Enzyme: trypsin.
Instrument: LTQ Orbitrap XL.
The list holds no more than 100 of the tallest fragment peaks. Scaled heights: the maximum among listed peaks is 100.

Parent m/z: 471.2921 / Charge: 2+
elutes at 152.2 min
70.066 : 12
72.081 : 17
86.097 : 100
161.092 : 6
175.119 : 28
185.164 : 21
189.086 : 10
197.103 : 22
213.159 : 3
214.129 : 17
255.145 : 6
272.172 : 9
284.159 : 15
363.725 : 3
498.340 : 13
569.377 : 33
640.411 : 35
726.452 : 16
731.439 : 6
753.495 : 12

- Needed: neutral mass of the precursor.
  940.570 Da, i.e. (m/z − 1.00728) × 2.

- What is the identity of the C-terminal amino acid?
  Residue: arginine (R).

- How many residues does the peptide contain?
  A total of 9 residues.

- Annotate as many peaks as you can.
  y1 175.119, y2 272.172, y4 498.340, y5 569.377, y6 640.411, y7 753.495, b2 189.086, y2-NH3 255.145, b3-H2O 284.159, a2 161.092, Imm-P 70.066, Imm-L/I 86.097

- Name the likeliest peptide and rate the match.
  {"STLAALIPR": "99%"}

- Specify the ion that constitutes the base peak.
  Ion Imm-L/I is the peak at m/z 86.097: the immonium ion of leucine or isoleucine.

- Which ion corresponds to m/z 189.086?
  mz=189.086; ion=b2; description=the first 2 residues (ST), charge 1+

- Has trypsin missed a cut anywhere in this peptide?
  Missed cleavages: none.

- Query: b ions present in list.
  b2.